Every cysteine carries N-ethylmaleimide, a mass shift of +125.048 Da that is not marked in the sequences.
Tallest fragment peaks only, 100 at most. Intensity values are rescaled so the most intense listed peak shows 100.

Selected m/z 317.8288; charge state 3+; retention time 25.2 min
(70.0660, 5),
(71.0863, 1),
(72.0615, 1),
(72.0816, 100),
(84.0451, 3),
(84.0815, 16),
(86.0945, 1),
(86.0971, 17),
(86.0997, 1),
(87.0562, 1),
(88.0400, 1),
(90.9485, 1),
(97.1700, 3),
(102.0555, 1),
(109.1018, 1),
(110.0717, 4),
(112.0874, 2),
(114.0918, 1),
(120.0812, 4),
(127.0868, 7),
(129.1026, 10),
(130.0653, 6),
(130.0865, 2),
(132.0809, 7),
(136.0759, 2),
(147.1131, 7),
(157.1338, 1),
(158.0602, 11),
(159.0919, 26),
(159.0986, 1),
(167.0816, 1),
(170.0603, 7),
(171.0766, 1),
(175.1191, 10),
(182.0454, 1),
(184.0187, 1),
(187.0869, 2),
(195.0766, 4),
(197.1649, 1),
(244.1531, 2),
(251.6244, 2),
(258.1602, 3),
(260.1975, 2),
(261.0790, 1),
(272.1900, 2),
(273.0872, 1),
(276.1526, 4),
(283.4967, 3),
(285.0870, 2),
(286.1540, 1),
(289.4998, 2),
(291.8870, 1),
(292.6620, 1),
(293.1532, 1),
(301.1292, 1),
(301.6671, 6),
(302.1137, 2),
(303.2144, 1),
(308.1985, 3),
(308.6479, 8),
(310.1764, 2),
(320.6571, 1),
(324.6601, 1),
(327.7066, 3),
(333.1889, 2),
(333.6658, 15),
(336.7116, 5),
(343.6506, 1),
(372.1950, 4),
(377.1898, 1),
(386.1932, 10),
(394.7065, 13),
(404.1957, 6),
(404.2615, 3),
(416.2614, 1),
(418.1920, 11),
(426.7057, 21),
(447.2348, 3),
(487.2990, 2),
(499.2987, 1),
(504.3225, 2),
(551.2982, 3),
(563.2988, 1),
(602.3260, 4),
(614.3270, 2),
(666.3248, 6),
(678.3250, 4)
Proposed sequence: VWDM(ox)TKR, confident, 99%
Formula: C41H66N12O12S | Bonds covered: 6 of 6 | Source protein: Coatomer subunit alpha (alphaCOP, O77285) | Location: 278-284 | Neutral mass: 950.465 Da | Residues whose order the peaks leave open: none
Peaks accounted for: 72.0816 = Imm-V | 84.0815 = Imm-K-NH3 | 88.0400 = Imm-D | 112.0874 = Imm-R-NH3 | 159.0919 = Imm-W | 175.1191 = y(1) | 244.1531 = y(4)-CH4SO++ | 258.1602 = a(2) | 276.1526 = y(4)++ | 286.1540 = b(2) | 301.6671 = y(5)-CH4SO++ | 302.1137 = WD internal | 303.2144 = y(2) | 324.6601 = y(5)-H2O++ | 333.6658 = y(5)++ | 394.7065 = y(6)-CH4SO++ | 404.2615 = y(3) | 418.1920 = y(6)-NH3++ | 426.7057 = y(6)++ | 487.2990 = y(4)-CH4SO | 551.2982 = y(4) | 602.3260 = y(5)-CH4SO | 666.3248 = y(5)

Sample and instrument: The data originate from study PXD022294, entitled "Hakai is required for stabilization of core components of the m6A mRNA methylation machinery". Sample: Drosophila melanogaster. Sample details: strain: S2R+; material: cells; genotype: control knockdown (lacZ dsRNA). Protease: trypsin. Spectra were acquired by HCD fragmentation; the instrument was Q Exactive Plus.